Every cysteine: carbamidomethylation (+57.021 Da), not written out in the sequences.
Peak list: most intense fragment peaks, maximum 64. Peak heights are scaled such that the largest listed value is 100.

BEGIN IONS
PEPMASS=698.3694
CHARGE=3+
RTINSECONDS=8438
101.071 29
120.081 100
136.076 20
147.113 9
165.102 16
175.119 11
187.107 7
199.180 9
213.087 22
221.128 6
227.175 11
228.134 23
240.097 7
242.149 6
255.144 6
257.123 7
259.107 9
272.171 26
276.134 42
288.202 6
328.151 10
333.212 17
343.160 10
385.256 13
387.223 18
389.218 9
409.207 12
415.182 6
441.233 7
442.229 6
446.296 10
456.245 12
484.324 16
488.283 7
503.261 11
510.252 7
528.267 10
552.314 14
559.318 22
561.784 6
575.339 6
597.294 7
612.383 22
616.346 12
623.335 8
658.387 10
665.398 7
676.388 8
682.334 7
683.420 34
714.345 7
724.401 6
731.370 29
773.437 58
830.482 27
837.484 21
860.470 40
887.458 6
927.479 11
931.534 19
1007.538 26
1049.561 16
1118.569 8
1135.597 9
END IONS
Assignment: FQINLDVQQFSPTEISVK (0.99)
Modifications: none; Elemental formula: C95H149N23O30; Monoisotopic mass: 2092.0841 Da; Mass error: +1.1 ppm; Intensity explained: 56%; Backbone bonds with an ion: 14 of 17; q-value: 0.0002; Source protein: AAEL013338-PA (AaeL_AAEL013338, A0A1S4FYR5); Residues the ladder does not order: F1-Q2, V7-Q8, S16-V17
Peak labels:
147.113 → y1 +K
333.212 → y3 +SV
446.296 → y4 +I
575.339 → y5 +E
676.388 → y6 +T
773.437 → y7 +P
387.223 → y7^2
860.470 → y8 +S
1007.538 → y9 +F
1135.597 → y10 +Q
276.134 → b2 +FQ
389.218 → b3 +I
503.261 → b4 +N
616.346 → b5 +L
731.370 → b6 +D
1118.569 → y10-NH3
259.107 → b2-NH3
714.345 → b6-NH3
187.107 → SV internal
228.134 → IN internal
242.149 → QI internal
257.123 → QQ internal
328.151 → PTE internal
343.160 → NLD internal
415.182 → SPTE internal
441.233 → PTEI internal
442.229 → NLDV internal
456.245 → INLD internal
528.267 → PTEIS internal
101.071 → imm(Q)
120.081 → imm(F)
Likely interfering peptide: IPVQNITAPDITFAQVIPR (3+), giving y1 175.119, y2 272.171, y3 385.256, y4 484.324, b5 552.314, y5 612.383, b6 665.398, y6 683.420, y7 830.482, b8 837.484, y8 931.534, b10 1049.561

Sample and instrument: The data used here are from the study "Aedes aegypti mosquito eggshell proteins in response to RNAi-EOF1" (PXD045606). Organism: Aedes aegypti aegypti. Aedes aegypti females were injected with dsRNA against eggshell organizing factor 1 (EOF1) or a firefly luciferase control, then blood fed. Eggshells from mature follicles were isolated and their proteins compared by proteomics to find proteins changed by EOF1 knockdown. Recorded for this sample: material: eggshell from mature ovarian follicles; extract: 6 M guanidine hydrochloride extraction, gel band; time: 4 days after blood meal. The protease used was trypsin. The instrument was Q Exactive Plus.